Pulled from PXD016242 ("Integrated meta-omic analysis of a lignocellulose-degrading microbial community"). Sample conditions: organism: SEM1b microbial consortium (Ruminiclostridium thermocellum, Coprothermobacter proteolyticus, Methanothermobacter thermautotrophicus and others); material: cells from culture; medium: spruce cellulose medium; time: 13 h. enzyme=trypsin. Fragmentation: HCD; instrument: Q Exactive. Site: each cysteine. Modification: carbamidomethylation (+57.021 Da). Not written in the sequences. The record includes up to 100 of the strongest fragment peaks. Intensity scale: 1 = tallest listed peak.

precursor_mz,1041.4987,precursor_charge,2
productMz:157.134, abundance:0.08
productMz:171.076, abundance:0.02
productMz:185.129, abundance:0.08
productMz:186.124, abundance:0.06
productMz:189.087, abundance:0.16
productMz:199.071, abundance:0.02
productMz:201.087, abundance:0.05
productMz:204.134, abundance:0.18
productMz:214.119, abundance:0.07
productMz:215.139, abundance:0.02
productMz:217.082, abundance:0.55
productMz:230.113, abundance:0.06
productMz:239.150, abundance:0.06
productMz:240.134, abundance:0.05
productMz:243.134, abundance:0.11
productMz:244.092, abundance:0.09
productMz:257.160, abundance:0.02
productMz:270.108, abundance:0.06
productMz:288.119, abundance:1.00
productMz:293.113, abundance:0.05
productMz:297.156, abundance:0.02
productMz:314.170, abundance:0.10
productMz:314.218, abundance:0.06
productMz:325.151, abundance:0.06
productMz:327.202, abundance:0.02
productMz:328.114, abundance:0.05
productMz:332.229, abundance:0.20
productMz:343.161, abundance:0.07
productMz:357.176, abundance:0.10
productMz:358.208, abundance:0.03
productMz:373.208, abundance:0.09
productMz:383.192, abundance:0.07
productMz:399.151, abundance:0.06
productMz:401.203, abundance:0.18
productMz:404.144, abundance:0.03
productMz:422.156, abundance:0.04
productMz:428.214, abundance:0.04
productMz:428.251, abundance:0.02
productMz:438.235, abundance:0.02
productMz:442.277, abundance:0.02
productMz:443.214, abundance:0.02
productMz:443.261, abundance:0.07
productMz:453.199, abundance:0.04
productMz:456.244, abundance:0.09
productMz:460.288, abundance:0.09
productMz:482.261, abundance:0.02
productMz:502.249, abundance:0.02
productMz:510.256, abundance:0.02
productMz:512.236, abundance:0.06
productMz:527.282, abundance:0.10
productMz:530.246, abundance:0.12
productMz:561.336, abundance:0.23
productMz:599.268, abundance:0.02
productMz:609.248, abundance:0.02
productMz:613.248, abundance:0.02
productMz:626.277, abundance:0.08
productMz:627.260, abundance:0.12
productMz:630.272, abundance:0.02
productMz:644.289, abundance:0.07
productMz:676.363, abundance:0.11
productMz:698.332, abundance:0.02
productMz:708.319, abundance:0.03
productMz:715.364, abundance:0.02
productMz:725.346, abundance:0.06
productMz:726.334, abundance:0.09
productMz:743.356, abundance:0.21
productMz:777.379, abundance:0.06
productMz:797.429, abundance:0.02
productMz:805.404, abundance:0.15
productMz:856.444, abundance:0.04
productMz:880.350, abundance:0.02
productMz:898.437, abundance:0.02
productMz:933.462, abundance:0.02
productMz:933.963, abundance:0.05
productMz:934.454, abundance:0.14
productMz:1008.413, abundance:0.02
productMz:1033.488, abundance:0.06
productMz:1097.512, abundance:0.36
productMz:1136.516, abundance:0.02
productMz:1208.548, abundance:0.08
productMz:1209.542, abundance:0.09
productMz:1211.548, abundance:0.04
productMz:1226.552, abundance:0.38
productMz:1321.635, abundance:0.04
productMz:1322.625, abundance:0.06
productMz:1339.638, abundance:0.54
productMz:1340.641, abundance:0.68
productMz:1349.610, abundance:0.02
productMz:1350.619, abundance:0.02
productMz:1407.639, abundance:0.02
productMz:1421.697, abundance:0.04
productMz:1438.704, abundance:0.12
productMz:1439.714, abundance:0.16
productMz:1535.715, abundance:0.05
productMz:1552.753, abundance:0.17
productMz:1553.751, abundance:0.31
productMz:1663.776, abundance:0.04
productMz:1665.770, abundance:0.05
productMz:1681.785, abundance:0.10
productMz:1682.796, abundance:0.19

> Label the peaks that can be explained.
internal AL-CO (157.134) | internal AL (185.129) | y2-H2O (186.124) | a2 (189.087) | b2-H2O (199.071) | internal EA (201.087) | y2 (204.134) | internal NV (214.119) | internal LE-CO (215.139) | b2 (217.082) | internal TQ (230.113) | internal LE (243.134) | internal EN (244.092) | internal QK (257.160) | b3-H2O (270.108) | b3 (288.119) | internal EY (293.113) | internal EAL (314.170) | y3-H2O (314.218) | internal ENV-H2O (325.151) | internal NVL (327.202) | y3 (332.229) | internal ENV (343.161) | internal LEN (357.176) | internal TQK (358.208) | a4 (373.208) | b4-H2O (383.192) | b4 (401.203) | internal EYE-H2O (404.144) | internal EYE (422.156) | internal ALEN (428.214) | y4-H2O (442.277) | internal EALE (443.214) | y4-NH3 (443.261) | internal LENV (456.244) | y4 (460.288) | a5 (502.249) | b5-H2O (512.236) | b5 (530.246) | y5 (561.336) | b6-H2O (626.277) | b6-NH3 (627.260) | b6 (644.289) | y6 (676.363) | a7 (715.364) | b7-H2O (725.346) | b7-NH3 (726.334) | b7 (743.356) | y7 (805.404) | b8 (856.444) | y16²⁺ (933.462) | y8 (934.454) | y9 (1097.512) | y10-H2O (1208.548) | y10-H2O 13C (1209.542) | y10 (1226.552) | y11-H2O (1321.635) | y11 (1339.638) | y11 13C (1340.641) | y12 (1438.704) | y12 13C (1439.714) | y13-NH3 (1535.715) | y13 (1552.753) | y13 13C (1553.751) | y14-H2O (1663.776) | y14 (1681.785) | y14 13C (1682.796)

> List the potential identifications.
SEALENVLEYEEDTQKGK
Confidence: 99%

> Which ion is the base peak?
m/z 288.119 represents b3, namely the first 3 residues (SEA), charge 1+.